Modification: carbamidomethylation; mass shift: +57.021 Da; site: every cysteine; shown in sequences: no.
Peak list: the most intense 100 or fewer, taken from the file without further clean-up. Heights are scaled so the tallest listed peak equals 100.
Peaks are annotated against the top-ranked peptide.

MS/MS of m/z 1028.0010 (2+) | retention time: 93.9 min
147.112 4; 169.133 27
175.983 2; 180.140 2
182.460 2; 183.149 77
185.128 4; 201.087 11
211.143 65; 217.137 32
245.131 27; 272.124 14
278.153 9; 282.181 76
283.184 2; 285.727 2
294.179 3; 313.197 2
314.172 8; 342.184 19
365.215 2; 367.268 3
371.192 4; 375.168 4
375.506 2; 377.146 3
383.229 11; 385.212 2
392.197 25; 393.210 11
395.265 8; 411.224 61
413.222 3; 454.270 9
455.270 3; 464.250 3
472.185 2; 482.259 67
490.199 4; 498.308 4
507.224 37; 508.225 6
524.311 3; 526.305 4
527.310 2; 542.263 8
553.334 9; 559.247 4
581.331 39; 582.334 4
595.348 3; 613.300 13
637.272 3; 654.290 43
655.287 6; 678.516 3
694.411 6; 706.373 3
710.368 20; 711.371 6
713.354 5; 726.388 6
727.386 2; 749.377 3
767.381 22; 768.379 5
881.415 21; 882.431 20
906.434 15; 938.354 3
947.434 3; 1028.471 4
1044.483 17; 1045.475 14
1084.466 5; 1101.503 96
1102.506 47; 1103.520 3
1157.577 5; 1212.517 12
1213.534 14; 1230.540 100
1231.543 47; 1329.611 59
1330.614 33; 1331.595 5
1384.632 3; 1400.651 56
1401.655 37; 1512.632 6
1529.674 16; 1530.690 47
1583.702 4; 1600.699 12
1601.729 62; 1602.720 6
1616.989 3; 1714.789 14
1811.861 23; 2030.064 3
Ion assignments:
| m/z | ion |
|---|---|
| 147.112 | y1+ +K |
| 278.153 | y2+ +M |
| 392.197 | y3+ +N |
| 507.224 | y4+ +D |
| 654.290 | y5+ +F |
| 767.381 | y6+ +L |
| 881.415 | y7+ +N |
| 1044.483 | y8+ +Y |
| 1101.503 | y9+ +G |
| 1230.540 | y10+ +E |
| 1329.611 | y11+ +V |
| 1400.651 | y12+ +A |
| 1529.674 | y13+ +E |
| 245.131 | b2+ +IM |
| 342.184 | b3+ +P |
| 526.305 | b5+ +LA |
| 726.388 | b7+ +EA |
| 375.168 | y3-NH3+ |
| 490.199 | y4-NH3+ |
| 637.272 | y5-NH3+ |
| 1084.466 | y9-NH3+ |
| 1583.702 | y14-NH3+ |
| 217.137 | a2+ |
| 498.308 | a5+ |
| 183.149 | PL-CO internal |
| 185.128 | LA internal |
| 201.087 | AE internal |
| 211.143 | PL internal |
| 272.124 | AEA internal |
| 282.181 | PLA internal |
| 314.172 | LAE internal |
| 371.192 | AEAV internal |
| 377.146 | FDN internal |
| 411.224 | PLAE internal |
| 413.222 | MPLA internal |
| 482.259 | PLAEA internal |
| 581.331 | PLAEAV internal |
| 283.184 | PLA internal M+1 |
| 508.225 | y4+ M+1 |
| 527.310 | b5+ M+1 |
| 582.334 | PLAEAV internal M+1 |
| 727.386 | b7+ M+1 |
| 768.379 | y6+ M+1 |
| 1102.506 | y9+ M+1 |
| 1231.543 | y10+ M+1 |
| 1330.614 | y11+ M+1 |
| 1401.655 | y12+ M+1 |
Top hit: IMPLAEAVEGYNLFDNMK
Certainty: 99%
Modifications: none | Calculated monoisotopic mass: 2053.9853 Da | Matched intensity: 72% | Backbone bonds with an ion: 15 of 17 | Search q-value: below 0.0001 | Protein: S-(Hydroxymethyl)glutathione dehydrogenase (SMACR_00118, A0A8S8ZQR7) | Species: Sordaria macrospora | Observed mass: 2053.987 Da

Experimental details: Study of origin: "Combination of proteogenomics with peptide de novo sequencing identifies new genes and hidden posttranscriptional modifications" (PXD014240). The sample was sourced from Sordaria macrospora. Sample conditions: strain: R19027 (wild type); genotype: wild type; genome: PRJNA391581; material: mycelium; time: 7 days; medium: BMM liquid medium; method: trypsin digestion, pH 8. The protein sample was treated with trypsin for digestion.